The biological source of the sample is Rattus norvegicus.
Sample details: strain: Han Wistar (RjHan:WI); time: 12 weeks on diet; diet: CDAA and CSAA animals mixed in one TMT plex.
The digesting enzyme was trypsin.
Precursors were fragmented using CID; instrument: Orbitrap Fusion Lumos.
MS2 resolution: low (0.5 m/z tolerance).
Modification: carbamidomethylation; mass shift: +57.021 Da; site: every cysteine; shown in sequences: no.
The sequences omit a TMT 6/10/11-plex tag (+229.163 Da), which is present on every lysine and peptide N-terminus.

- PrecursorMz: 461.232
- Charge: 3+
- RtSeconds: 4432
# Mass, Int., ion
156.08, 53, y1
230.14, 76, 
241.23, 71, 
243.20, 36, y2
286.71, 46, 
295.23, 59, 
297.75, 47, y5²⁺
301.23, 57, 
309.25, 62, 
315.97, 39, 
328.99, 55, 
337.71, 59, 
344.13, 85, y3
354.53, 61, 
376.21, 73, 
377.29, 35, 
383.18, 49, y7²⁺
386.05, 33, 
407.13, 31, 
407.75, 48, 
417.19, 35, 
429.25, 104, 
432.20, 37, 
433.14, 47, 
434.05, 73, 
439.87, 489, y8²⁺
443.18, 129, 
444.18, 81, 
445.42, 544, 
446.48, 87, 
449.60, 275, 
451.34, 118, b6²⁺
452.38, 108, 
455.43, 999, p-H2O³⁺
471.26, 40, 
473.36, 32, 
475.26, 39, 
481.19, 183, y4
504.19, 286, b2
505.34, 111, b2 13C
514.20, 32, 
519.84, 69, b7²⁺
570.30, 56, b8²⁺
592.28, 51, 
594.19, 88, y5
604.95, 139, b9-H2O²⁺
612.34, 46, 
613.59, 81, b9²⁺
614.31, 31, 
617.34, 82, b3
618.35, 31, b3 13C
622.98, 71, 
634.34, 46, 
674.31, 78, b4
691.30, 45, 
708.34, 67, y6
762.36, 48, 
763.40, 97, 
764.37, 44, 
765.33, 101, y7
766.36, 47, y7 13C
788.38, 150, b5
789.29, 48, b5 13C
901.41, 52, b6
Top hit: CNLGNLHTSH
Chance of being right: 99%
Not ruled out: none close
Mods: only the fixed ones | Formula: C54[13C]4H93N18[15N]O18S | Calculated monoisotopic mass: 1380.6771 Da | Cleavages seen: 8 of 9 | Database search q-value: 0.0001 | Protein match: Methanethiol oxidase (Selenbp1, Q8VIF7) | Species: Rattus norvegicus | Neutral mass: 1380.674 Da